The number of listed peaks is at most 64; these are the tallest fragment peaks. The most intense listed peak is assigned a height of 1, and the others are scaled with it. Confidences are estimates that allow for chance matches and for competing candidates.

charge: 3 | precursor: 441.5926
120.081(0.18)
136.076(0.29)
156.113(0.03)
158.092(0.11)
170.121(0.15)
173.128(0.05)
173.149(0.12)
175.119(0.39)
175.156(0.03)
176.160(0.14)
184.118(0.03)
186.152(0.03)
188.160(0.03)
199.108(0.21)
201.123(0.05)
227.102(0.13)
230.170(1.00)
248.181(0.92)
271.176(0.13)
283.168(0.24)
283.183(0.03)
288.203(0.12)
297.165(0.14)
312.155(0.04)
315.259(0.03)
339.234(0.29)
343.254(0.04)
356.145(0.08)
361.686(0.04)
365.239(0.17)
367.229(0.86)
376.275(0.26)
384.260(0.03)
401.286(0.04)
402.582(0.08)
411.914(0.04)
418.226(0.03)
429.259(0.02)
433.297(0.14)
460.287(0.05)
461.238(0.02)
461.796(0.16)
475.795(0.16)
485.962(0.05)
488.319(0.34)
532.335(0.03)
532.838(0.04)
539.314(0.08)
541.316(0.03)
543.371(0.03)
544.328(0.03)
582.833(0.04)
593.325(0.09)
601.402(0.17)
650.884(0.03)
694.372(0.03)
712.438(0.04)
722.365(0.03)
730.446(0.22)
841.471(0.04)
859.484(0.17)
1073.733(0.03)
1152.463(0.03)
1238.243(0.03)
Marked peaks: 158.092 -> y1-NH3 | 175.119 -> y1 | 184.118 -> b1++ | 230.170 -> whole tag | 271.176 -> y2-NH3 | 288.203 -> y2 | 297.165 -> b3++ | 339.234 -> a1 | 356.145 -> PEE internal | 361.686 -> b4++ | 367.229 -> b1 | 384.260 -> y3-NH3 | 401.286 -> y3 | 418.226 -> b5++ | 488.319 -> y4 | 593.325 -> b3 | 601.402 -> y5 | 694.372 -> a4 | 712.438 -> y6-H2O | 722.365 -> b4 | 730.446 -> y6 | 841.471 -> y7-H2O | 859.484 -> y7
Sequences that fit:
* [+229.1629]-HPEELSLLR	0.99
Elemental formula: C56[13C]4H100N15[15N]O17
Calculated monoisotopic mass: 1321.7557 Da
Precursor error: +0.2 ppm
Explained intensity: 51%
From protein: Fermitin family homolog 3 (FERMT3, Q86UX7)
Residues: 135-143
Protein's organism: Homo sapiens
Observed mass: 1321.756 Da
Order taken from the database: none

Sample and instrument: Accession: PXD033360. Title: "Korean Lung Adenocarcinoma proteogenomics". The analysed material came from Homo sapiens. The protease used was trypsin. The mass spectrometer used was Q Exactive, with HCD as the fragmentation method.